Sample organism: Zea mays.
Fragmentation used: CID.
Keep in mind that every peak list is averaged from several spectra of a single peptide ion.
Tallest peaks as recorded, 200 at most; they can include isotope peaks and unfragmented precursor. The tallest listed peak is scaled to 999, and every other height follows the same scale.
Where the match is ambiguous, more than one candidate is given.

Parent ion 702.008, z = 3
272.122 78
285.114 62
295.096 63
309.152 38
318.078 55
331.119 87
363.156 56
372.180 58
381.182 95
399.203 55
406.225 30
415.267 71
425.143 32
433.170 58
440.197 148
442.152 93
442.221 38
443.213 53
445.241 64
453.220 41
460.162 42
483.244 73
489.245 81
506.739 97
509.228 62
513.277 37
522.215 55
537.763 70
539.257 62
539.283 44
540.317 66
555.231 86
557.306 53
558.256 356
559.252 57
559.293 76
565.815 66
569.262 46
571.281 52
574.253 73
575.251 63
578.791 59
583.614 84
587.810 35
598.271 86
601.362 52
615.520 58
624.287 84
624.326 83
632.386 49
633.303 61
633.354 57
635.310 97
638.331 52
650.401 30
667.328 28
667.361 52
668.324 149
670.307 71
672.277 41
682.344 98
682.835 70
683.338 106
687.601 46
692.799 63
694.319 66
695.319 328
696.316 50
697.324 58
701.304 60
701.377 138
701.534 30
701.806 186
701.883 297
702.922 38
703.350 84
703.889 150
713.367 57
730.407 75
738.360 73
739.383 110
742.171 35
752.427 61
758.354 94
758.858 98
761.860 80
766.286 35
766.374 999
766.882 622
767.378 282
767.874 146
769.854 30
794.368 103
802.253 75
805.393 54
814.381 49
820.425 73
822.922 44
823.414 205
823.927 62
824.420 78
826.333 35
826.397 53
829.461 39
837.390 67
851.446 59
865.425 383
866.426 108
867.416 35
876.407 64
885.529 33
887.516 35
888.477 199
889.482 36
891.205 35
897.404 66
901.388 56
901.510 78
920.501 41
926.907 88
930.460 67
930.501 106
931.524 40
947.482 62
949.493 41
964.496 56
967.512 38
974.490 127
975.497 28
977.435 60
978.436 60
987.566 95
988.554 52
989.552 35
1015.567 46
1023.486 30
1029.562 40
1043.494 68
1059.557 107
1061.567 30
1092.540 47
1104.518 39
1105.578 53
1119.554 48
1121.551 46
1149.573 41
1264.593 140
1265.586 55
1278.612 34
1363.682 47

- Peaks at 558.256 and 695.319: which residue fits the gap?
  The difference is 137.063, which corresponds to histidine (H), residue mass 137.059.

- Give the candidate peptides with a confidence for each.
  EGSGEIPAVGDQVAVHYYGR
Certainty: 99%
Close rivals: nothing close

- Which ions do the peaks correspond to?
  272.122 int. VGD | 331.119 b4 | 442.152 b5-H2O | 460.162 b5 | 555.231 b6-H2O | 558.256 y4 | 559.252 y4+i | 624.287 y11-NH3^2 | 670.307 b7 | 682.344 y12^2 | 682.835 y12^2+i | 683.338 y12^2+2i | 695.319 y5 | 696.316 y5+i | 766.374 y14^2 | 766.882 y14^2+i | 767.378 y14^2+2i | 767.874 y14^2+3i | 794.368 y6 | 814.381 y15-NH3^2 | 822.922 y15^2 | 865.425 y7 | 866.426 y7+i | 867.416 y7+2i | 897.404 b10 | 947.482 y8-NH3 | 964.496 y8 | 1092.540 y9 | 1264.593 y11 | 1265.586 y11+i | 1363.682 y12

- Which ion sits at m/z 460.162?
  The ion b5 gives the peak at m/z 460.162; it corresponds to the first 5 residues (EGSGE), charge 1+.